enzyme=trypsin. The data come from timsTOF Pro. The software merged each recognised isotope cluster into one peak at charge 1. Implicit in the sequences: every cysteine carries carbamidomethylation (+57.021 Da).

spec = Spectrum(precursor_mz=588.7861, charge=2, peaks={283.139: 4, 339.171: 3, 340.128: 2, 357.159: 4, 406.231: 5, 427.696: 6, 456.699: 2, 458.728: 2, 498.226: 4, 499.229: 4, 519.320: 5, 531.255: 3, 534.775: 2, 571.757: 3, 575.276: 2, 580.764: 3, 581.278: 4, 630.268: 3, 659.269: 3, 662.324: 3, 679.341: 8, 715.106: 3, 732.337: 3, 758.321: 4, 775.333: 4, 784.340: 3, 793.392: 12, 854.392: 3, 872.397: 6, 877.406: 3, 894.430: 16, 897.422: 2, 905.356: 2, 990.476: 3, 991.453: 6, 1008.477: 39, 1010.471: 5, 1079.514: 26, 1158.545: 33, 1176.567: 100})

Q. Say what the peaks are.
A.
406.231,y4
519.320,y5
679.341,y6
793.392,y7
894.430,y8
1008.477,y9
1079.514,y10
283.139,b3
498.226,b5
872.397,b8
662.324,y6-NH3
877.406,y8-NH3
990.476,y9-H2O
991.453,y9-NH3
531.255,y10-H2O²⁺
854.392,b8-H2O
1176.567,precursor

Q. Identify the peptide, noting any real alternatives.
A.
- PANTNCLTASK [high, 99%]

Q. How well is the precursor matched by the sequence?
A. The error is -2.4 ppm, given a calculated m/z of 588.7875.

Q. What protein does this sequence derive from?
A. Malate dehydrogenase, cytoplasmic (Mdh1, P14152), residues 132 to 142.